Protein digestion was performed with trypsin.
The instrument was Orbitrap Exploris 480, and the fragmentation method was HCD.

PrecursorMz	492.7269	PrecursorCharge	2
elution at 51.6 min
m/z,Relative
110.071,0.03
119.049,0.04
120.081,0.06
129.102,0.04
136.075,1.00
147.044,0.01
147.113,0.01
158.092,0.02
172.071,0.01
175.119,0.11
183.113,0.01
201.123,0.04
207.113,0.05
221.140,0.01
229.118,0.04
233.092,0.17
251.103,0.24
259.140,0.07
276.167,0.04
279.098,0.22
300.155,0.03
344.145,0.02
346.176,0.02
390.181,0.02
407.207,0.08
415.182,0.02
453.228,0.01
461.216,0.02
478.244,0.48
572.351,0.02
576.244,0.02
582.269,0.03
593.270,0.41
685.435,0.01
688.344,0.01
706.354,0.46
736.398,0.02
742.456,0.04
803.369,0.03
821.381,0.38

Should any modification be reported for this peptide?
The answer is yes: deamidation on N2.

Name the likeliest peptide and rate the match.
YN(deam)LDAMTR
Certainty: 99%

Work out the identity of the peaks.
136.075 (imm. Y); 158.092 (y1-NH3); 175.119 (y1); 201.123 (internal-N(deam)L-CO); 229.118 (internal-N(deam)L); 251.103 (a2); 259.140 (y2-NH3); 276.167 (y2); 279.098 (b2); 300.155 (internal-LDA); 344.145 (internal-N(deam)LD); 390.181 (y3-NH3); 407.207 (y3); 415.182 (internal-N(deam)LDA); 461.216 (y4-NH3); 478.244 (y4); 576.244 (y5-NH3); 593.270 (y5); 688.344 (y6-H2O); 706.354 (y6); 803.369 (y7-H2O); 821.381 (y7)

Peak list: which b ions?
b2.

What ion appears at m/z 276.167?
That peak, m/z 276.167, is y2: the last 2 residues (TR), charge 1+.